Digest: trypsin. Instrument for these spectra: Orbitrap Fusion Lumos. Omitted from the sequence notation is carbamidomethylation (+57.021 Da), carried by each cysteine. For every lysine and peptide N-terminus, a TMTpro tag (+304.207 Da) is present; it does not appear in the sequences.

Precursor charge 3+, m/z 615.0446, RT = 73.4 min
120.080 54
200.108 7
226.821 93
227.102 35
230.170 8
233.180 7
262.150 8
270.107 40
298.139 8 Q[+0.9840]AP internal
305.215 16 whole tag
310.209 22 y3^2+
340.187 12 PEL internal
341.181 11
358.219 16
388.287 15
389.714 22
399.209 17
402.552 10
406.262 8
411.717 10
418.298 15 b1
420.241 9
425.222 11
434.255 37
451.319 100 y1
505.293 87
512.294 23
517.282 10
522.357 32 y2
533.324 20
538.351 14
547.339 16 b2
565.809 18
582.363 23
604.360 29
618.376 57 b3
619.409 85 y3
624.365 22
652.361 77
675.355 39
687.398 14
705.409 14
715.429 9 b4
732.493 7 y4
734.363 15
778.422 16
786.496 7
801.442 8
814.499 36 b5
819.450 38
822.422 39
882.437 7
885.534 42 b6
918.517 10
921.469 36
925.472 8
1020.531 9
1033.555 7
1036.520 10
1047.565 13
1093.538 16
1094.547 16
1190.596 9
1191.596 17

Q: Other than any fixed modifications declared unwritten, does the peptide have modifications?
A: Yes, the peptide bears deamidation on Q2.

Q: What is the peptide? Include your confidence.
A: LQ[+0.9840]APVAPELPAK, probability 99%